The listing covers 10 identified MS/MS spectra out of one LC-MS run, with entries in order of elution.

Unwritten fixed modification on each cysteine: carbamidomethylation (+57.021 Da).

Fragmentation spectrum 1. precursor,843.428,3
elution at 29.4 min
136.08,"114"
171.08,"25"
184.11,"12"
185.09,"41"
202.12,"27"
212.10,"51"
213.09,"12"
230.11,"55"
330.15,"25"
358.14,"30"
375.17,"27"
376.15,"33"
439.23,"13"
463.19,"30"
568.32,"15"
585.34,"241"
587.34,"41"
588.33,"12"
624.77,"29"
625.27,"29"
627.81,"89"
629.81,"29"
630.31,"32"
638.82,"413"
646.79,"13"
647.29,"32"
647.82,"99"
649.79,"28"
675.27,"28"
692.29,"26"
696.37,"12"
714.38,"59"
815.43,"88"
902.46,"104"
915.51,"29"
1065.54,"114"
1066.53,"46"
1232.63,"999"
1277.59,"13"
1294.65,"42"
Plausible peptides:
1. CSSFLIKRNKQTYSTEPNNLK, highly likely
Bonds covered: 6 of 20; Organism: Homo sapiens
What each peak is:
- 585.34: y5
- 714.38: y6
- 815.43: y7
- 902.46: y8
- 1065.54: y9
- 1294.65: y11
- 647.82: y11^2+
- 568.32: y5-NH3
- 696.37: y6-H2O
- 638.82: y11-H2O^2+
- 184.11: internal PN-CO
- 202.12: internal QT-CO
- 212.10: internal PN
- 230.11: internal QT
- 439.23: internal PNNL
- 136.08: imm(Y)

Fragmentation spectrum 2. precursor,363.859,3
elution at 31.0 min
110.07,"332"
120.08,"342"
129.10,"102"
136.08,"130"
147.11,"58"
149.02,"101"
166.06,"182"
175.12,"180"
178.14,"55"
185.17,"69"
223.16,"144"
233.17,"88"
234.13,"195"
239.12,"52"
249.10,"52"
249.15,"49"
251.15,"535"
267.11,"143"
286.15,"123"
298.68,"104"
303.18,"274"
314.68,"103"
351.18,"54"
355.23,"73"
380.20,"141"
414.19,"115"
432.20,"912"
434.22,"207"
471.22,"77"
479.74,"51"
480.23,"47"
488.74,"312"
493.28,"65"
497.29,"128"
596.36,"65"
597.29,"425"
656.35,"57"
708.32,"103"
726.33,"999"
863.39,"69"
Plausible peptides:
1. ILHEYMQR, almost certain
Bonds covered: 7 of 7; Organism: Homo sapiens
What each peak is:
- 175.12: y1
- 303.18: y2
- 434.22: y3
- 597.29: y4
- 726.33: y5
- 863.39: y6
- 432.20: y6^2+
- 488.74: y7^2+
- 493.28: b4
- 656.35: b5
- 286.15: y2-NH3
- 708.32: y5-H2O
- 479.74: y7-H2O^2+
- 223.16: internal LH-CO
- 239.12: internal HE-CO
- 249.10: internal HE-H2O
- 251.15: internal LH
- 267.11: internal HE
- 380.20: internal LHE
- 110.07: imm(H)
- 136.08: imm(Y)

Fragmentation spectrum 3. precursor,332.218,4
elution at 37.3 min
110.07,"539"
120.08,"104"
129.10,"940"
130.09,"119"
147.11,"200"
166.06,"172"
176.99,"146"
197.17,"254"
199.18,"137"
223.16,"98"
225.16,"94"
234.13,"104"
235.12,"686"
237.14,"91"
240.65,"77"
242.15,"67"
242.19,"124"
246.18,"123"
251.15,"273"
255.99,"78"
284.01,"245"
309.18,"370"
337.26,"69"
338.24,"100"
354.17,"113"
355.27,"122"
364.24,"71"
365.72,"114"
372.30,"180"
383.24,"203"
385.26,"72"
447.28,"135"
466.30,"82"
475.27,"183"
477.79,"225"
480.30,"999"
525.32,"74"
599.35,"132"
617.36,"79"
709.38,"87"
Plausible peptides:
1. KILQLLHPHVK, almost certain
Bonds covered: 8 of 10; Organism: Homo sapiens
What each peak is:
- 147.11: y1
- 246.18: y2
- 383.24: y3
- 480.30: y4
- 240.65: y4^2+
- 617.36: y5
- 309.18: y5^2+
- 365.72: y6^2+
- 242.19: b2
- 355.27: b3
- 129.10: y1-H2O
- 130.09: y1-NH3
- 477.79: y8-NH3^2+
- 225.16: b2-NH3
- 337.26: b3-H2O
- 338.24: b3-NH3
- 466.30: b4-NH3
- 223.16: internal LH-CO
- 235.12: internal HP
- 237.14: internal HV
- 242.15: internal LQ
- 251.15: internal LH
- 364.24: internal LLH
- 110.07: imm(H)

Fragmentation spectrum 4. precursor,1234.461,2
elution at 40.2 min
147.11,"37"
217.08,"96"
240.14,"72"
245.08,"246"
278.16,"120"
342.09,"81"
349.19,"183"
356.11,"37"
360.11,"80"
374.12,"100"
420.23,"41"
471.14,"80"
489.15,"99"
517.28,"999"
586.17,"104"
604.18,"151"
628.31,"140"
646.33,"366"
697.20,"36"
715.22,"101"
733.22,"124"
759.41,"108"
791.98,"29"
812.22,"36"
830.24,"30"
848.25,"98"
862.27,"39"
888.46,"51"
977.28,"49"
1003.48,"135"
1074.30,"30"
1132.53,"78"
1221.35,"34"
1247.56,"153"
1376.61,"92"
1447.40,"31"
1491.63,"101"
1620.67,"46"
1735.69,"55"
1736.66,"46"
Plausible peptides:
1. DEEDDEDEDEDEDEIEPAAMK, almost certain
Bonds covered: 19 of 20; Organism: Homo sapiens
What each peak is:
- 147.11: y1
- 278.16: y2
- 349.19: y3
- 420.23: y4
- 517.28: y5
- 646.33: y6
- 759.41: y7
- 888.46: y8
- 1003.48: y9
- 1132.53: y10
- 1247.56: y11
- 1376.61: y12
- 1491.63: y13
- 1620.67: y14
- 1735.69: y15
- 245.08: b2
- 374.12: b3
- 489.15: b4
- 604.18: b5
- 733.22: b6
- 848.25: b7
- 1221.35: b10
- 628.31: y6-H2O
- 356.11: b3-H2O
- 471.14: b4-H2O
- 586.17: b5-H2O
- 715.22: b6-H2O
- 830.24: b7-H2O
- 1074.30: b9-H2O
- 217.08: a2
- 240.14: internal PAA
- 342.09: internal EDD-H2O
- 360.11: internal EDD

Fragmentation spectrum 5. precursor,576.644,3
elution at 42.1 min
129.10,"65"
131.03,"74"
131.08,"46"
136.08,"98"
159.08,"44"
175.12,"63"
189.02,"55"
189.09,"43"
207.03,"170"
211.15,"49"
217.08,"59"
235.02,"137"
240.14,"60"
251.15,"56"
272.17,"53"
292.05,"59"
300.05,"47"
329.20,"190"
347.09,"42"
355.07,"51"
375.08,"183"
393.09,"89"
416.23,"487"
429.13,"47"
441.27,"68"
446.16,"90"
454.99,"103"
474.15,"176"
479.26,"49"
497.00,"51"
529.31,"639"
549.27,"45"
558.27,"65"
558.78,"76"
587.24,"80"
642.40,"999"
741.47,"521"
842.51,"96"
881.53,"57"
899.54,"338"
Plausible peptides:
1. ALDSPKGCGTVLLSGPR, almost certain
Bonds covered: 9 of 16; Organism: Homo sapiens
What each peak is:
- 175.12: y1
- 272.17: y2
- 329.20: y3
- 416.23: y4
- 529.31: y5
- 642.40: y6
- 741.47: y7
- 842.51: y8
- 899.54: y9
- 881.53: y9-H2O
- 441.27: y9-H2O^2+
- 131.08: internal GT-CO
- 159.08: internal GT

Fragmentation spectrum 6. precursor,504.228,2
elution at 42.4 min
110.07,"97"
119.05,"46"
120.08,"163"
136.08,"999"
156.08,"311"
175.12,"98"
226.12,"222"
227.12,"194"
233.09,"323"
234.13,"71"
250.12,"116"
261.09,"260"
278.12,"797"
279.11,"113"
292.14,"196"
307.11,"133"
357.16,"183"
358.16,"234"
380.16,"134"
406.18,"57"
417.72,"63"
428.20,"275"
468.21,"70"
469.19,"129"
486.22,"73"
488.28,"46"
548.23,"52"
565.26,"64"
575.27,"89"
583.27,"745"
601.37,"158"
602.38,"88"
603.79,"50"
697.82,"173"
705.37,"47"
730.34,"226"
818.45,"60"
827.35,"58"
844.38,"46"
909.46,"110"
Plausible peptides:
1. YNFPQMAH, almost certain
Bonds covered: 7 of 7; Organism: Homo sapiens
What each peak is:
- 156.08: y1
- 227.12: y2
- 358.16: y3
- 486.22: y4
- 583.27: y5
- 292.14: y5^2+
- 730.34: y6
- 844.38: y7
- 278.12: b2
- 468.21: y4-H2O
- 469.19: y4-NH3
- 357.16: y6-NH3^2+
- 827.35: y7-NH3
- 261.09: b2-NH3
- 250.12: a2
- 226.12: internal PQ
- 428.20: internal PQMA
- 110.07: imm(H)
- 120.08: imm(F)
- 136.08: imm(Y)

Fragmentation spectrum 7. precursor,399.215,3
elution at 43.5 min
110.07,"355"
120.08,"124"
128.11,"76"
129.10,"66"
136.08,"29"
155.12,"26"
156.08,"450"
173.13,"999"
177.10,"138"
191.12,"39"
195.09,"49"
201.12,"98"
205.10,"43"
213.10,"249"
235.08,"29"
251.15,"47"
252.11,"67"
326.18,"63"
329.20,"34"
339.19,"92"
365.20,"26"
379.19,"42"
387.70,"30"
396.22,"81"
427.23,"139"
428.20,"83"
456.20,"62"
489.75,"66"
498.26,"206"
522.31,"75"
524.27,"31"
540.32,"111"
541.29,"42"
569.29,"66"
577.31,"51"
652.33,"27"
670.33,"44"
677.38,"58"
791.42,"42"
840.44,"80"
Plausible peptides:
1. TVGFNHLTLGH, almost certain
Bonds covered: 8 of 10; Organism: Homo sapiens
What each peak is:
- 156.08: y1
- 213.10: y2
- 326.18: y3
- 427.23: y4
- 540.32: y5
- 677.38: y6
- 339.19: y6^2+
- 791.42: y7
- 396.22: y7^2+
- 498.26: y9^2+
- 201.12: b2
- 195.09: y2-H2O
- 522.31: y5-H2O
- 387.70: y7-NH3^2+
- 489.75: y9-NH3^2+
- 173.13: a2
- 177.10: internal GF-CO
- 205.10: internal GF
- 251.15: internal HL
- 252.11: internal NH
- 365.20: internal NHL
- 456.20: internal GFNH
- 110.07: imm(H)
- 120.08: imm(F)

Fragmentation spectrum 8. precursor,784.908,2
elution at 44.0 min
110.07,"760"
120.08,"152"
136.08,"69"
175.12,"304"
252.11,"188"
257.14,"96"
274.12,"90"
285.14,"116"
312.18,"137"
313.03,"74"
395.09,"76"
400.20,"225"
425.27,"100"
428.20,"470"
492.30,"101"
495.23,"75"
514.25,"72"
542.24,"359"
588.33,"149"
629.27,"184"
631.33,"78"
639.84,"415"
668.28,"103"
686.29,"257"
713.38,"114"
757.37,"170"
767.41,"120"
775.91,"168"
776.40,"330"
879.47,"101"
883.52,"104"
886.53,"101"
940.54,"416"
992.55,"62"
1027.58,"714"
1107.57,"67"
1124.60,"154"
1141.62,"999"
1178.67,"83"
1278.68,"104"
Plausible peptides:
1. (ac)-TFHNSGVPVYLHR, almost certain
Bonds covered: 10 of 12; Organism: Homo sapiens
What each peak is:
- 175.12: y1
- 312.18: y2
- 425.27: y3
- 588.33: y4
- 883.52: y7
- 940.54: y8
- 1027.58: y9
- 1141.62: y10
- 1278.68: y11
- 639.84: y11^2+
- 713.38: y12^2+
- 428.20: b3
- 542.24: b4
- 629.27: b5
- 686.29: b6
- 1124.60: y10-NH3
- 631.33: y11-NH3^2+
- 668.28: b6-H2O
- 400.20: a3
- 514.25: a4
- 775.91: parent-H2O^2+
- 776.40: parent-NH3^2+
- 252.11: internal HN
- 257.14: internal FH-CO
- 285.14: internal FH
- 110.07: imm(H)
- 120.08: imm(F)
- 136.08: imm(Y)

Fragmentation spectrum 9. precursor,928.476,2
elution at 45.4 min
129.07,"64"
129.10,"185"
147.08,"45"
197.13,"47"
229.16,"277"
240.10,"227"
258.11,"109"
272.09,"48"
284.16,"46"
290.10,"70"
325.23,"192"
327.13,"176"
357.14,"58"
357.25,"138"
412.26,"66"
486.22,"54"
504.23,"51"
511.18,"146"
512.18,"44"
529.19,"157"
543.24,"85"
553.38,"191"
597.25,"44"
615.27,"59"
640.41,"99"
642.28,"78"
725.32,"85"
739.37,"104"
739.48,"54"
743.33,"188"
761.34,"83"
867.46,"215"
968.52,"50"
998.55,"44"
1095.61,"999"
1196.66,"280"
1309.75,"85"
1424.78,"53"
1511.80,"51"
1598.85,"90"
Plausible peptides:
1. EQSSDLTPSGDVSPVKPL, almost certain
Bonds covered: 12 of 17; Organism: Homo sapiens
What each peak is:
- 229.16: y2
- 357.25: y3
- 553.38: y5
- 640.41: y6
- 739.48: y7
- 998.55: y10
- 1095.61: y11
- 1196.66: y12
- 1309.75: y13
- 1424.78: y14
- 1511.80: y15
- 1598.85: y16
- 258.11: b2
- 761.34: b7
- 240.10: b2-H2O
- 327.13: b3-H2O
- 529.19: b5-H2O
- 642.28: b6-H2O
- 743.33: b7-H2O
- 197.13: internal PV
- 272.09: internal SSD-H2O
- 284.16: internal VSP
- 290.10: internal SSD
- 325.23: internal PVK
- 357.14: internal PSGD
- 412.26: internal SPVK
- 543.24: internal PSGDVS

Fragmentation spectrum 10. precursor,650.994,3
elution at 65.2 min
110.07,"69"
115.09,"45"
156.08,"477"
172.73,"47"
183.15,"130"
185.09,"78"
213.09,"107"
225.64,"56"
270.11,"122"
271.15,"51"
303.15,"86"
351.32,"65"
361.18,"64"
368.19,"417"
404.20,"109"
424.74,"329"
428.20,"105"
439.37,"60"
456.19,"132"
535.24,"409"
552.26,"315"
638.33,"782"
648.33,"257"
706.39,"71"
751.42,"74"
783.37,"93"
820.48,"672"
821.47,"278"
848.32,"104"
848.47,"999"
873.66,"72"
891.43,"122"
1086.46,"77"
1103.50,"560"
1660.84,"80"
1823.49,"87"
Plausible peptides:
1. GRPPTEPLPDGWIMTFH, almost certain
Bonds covered: 9 of 16; Organism: Homo sapiens
What each peak is:
- 156.08: y1
- 303.15: y2
- 404.20: y3
- 535.24: y4
- 648.33: y5
- 891.43: y7
- 1103.50: y9
- 552.26: y9^2+
- 638.33: b6
- 368.19: b7^2+
- 848.47: b8
- 424.74: b8^2+
- 820.48: a8
- 185.09: internal PD-CO
- 213.09: internal PD
- 270.11: internal PDG
- 456.19: internal PDGW
- 110.07: imm(H)

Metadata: The origin of the sample is Homo sapiens. Fragmented by HCD.